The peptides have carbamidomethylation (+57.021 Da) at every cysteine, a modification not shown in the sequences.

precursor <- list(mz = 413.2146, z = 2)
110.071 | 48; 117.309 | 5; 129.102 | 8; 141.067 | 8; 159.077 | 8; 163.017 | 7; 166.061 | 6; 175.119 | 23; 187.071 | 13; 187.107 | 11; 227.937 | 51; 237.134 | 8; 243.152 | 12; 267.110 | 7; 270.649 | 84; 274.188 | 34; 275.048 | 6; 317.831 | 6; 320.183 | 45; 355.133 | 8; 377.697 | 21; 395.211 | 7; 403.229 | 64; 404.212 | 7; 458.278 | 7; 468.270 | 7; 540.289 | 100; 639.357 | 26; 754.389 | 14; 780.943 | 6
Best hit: ADVHEVR, confident, 99%
PTMs: none
Calculated mass: 824.4141 Da
Precursor mass error: +0.7 ppm
Matched intensity: 77%
Bond coverage: 6 of 6
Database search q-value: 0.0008
Source protein: Pyruvate kinase PKM (Pkm, P52480)
Organism: Mus musculus
Neutral mass: 824.415 Da
Cleavage: one end was not made by the enzyme
Stretches of unproven order: none
Assignments:
ion	m/z
H immonium	110.071
a2	159.077
y1	175.119
b2	187.071
internal VH	237.134
internal HE	267.110
y4 2+	270.649
y2	274.188
y5 2+	320.183
y6 2+	377.697
y3	403.229
prec-H2O 2+	404.212
y4	540.289
y5	639.357
y6	754.389

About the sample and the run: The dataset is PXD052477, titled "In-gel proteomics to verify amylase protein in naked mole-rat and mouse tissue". The study's record names Mus musculus and Heterocephalus glaber. Experimental condition: extract: in-gel tryptic digest. The protease used was trypsin. Precursors were fragmented using HCD; instrument: Orbitrap Exploris 480.